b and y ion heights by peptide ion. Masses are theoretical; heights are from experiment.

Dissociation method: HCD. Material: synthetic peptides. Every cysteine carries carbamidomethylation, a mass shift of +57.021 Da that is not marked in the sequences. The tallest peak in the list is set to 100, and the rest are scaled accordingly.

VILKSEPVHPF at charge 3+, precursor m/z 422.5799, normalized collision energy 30
166.086	23	y1
213.160	16	b2
263.139	100	y2
298.663	7	y5 2+
326.244	29	b3
400.198	16	y3
454.339	1	b4
470.748	37	y8 2+
499.266	2	y4
527.290	24	y9 2+
541.371	1	b5
583.832	11	y10 2+
596.319	29	y5
670.413	2	b6
725.362	5	y6
767.466	3	b7
812.394	47	y7
866.535	1	b8
940.489	12	y8
1053.573	1	y9

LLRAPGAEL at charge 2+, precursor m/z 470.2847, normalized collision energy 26
132.102	39	y1
227.175	4	b2
261.145	6	y2
276.187	1	b5 2+
304.698	2	b6 2+
332.182	1	y3
340.216	15	b7 2+
383.277	5	b3
404.737	43	b8 2+
413.743	43	y8 2+
454.314	11	b4
486.256	6	y5
551.366	1	b5
557.293	2	y6
608.388	12	b6
679.425	83	b7
713.394	18	y7
808.468	100	b8
826.478	10	y8

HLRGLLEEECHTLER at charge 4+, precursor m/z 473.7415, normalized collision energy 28
175.119	21	y1
204.129	4	b3 2+
232.640	3	b4 2+
251.150	8	b2
289.182	9	b5 2+
304.162	9	y2
328.180	22	y5 2+
345.724	17	b6 2+
407.251	4	b3
408.195	45	y6 2+
410.245	27	b7 2+
417.246	45	y3
458.891	30	b11 3+
472.716	7	y7 2+
474.767	70	b8 2+
492.574	20	b12 3+
518.293	100	y4
530.268	7	b13 3+
537.238	9	y8 2+
539.288	65	b9 2+
547.939	7	y13 3+
573.282	9	b14 3+
577.357	9	b5
585.633	55	y14 3+
601.759	17	y9 2+
619.303	38	b10 2+
655.352	17	y5
658.301	7	y10 2+
687.833	3	b11 2+
690.441	6	b6
815.383	4	y6
819.484	5	b7
948.526	6	b8
1077.569	5	b9

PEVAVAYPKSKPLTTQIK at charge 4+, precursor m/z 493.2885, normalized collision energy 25
147.113	12	y1
227.103	46	b2
260.197	3	y2
326.171	17	b3
397.208	13	b4
400.747	26	y7 2+
414.259	65	y11 3+
423.240	2	b12 3+
460.934	3	b13 3+
468.613	15	y12 3+
478.266	3	b9 2+
492.292	9	y13 3+
494.617	2	b14 3+
496.277	17	b5
508.311	4	y9 2+
525.315	18	y14 3+
548.994	36	y15 3+
567.314	58	b6
570.986	8	b16 3+
572.358	10	y10 2+
582.017	83	y16 3+
585.830	7	b11 2+
590.351	27	y5
608.680	8	b17 3+
620.885	100	y11 2+
625.031	27	y17 3+
702.417	14	y12 2+
703.435	7	y6
730.377	7	b7
737.935	23	y13 2+
787.469	16	y14 2+
800.488	8	y7
822.988	17	y15 2+
1015.615	2	y9

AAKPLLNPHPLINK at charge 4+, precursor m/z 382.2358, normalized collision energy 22
143.081	12	b2
147.113	20	y1
241.160	11	b5 2+
261.156	12	y2
273.501	11	y7 3+
292.692	26	y5 2+
361.221	69	y6 2+
409.748	58	y7 2+
461.954	71	y12 3+
466.769	52	y8 2+
481.313	58	b5
485.633	46	y13 3+
523.311	27	y9 2+
584.377	52	y5
594.397	13	b6
628.380	100	y11 2+

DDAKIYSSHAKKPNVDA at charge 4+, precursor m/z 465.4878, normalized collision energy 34
205.082	60	y2
231.061	100	b2
302.098	15	b3
304.150	3	y3
353.674	4	b6 2+
385.204	7	y11 3+
421.740	9	y8 2+
430.193	22	b4
439.558	6	y12 3+
477.253	6	y13 3+
481.253	16	b13 3+
490.270	62	y9 2+
509.235	8	b9 2+
515.246	31	y5
519.267	14	b14 3+
519.951	26	y14 3+
533.786	44	y10 2+
543.277	63	b5
543.630	35	y15 3+
544.754	4	b10 2+
552.290	48	b15 3+
577.302	92	y11 2+
581.972	27	y16 3+
590.632	45	b16 3+
643.341	15	y6
658.833	84	y12 2+
715.375	64	y13 2+
771.436	17	y7
779.423	10	y14 2+
842.473	14	y8
979.532	4	y9

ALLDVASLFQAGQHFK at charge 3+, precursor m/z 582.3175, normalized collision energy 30
147.113	8	y1
185.128	71	b2
294.181	13	y2
298.213	13	b3
431.240	11	y3
481.746	12	y8 2+
581.804	22	y10 2+
616.320	26	y5
617.322	46	y11 2+
666.857	35	y12 2+
687.357	29	y6
724.370	73	y13 2+
780.912	100	y14 2+
815.416	25	y7
962.484	56	y8
1075.568	17	y9
1162.600	26	y10
1233.637	15	y11